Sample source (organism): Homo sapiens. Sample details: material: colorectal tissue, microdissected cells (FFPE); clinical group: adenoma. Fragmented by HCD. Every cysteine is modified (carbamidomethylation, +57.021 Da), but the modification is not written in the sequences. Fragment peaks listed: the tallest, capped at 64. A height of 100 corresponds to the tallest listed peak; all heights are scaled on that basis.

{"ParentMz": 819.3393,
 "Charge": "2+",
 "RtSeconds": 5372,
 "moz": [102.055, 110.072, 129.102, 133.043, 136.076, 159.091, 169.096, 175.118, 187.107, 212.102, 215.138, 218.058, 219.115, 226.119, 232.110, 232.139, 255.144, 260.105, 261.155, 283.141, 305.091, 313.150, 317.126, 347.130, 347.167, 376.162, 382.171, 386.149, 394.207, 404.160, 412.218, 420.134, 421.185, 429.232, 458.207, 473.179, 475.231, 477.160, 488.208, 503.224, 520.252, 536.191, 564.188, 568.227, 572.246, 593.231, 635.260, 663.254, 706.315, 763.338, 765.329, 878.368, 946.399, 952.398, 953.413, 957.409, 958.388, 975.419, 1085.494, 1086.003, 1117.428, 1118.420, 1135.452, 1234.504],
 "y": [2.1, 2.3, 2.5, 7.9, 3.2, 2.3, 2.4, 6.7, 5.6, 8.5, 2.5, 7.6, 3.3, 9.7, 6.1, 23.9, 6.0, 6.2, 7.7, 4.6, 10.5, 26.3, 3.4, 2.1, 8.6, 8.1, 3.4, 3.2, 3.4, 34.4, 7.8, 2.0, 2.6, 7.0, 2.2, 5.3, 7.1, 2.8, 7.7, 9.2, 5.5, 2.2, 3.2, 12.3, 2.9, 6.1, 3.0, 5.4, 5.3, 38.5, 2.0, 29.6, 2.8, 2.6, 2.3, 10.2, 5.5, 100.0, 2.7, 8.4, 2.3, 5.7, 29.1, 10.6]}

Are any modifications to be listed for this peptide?
None.

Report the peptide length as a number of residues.
It contains 15 residues.

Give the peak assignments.
y1 = 175.118, y2 = 232.139, y3 = 347.167, y5 = 593.231, y6 = 706.315, y7 = 763.338, y7++ = 382.171, y8 = 878.368, y9 = 975.419, y9++ = 488.208, y10 = 1135.452, y10++ = 568.227, y11 = 1234.504, b2 = 187.107, b4 = 404.160, b5 = 503.224, b6 = 663.254, y9-H2O = 957.409, y9-NH3 = 958.388, y10-H2O = 1117.428, y10-NH3 = 1118.420, b2-H2O = 169.096, b3-H2O = 226.119, b4-H2O = 386.149, a4 = 376.162, a5 = 475.231, a6 = 635.260, int(GC) = 218.058, int(CV-CO) = 232.110, int(CV) = 260.105, int(SGC) = 305.091, int(GCV) = 317.126, int(CVC) = 420.134, int(GCVC) = 477.160, imm(C(cam)) = 133.043

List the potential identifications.
VSGCVCPDGLMDDGR, 0.99

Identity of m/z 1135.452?
The signal at m/z 1135.452 corresponds to y10, namely the last 10 residues (CPDGLMDDGR), charge 1+.

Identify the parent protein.
Mucin-2 (MUC2, Q02817), residues 797 to 811.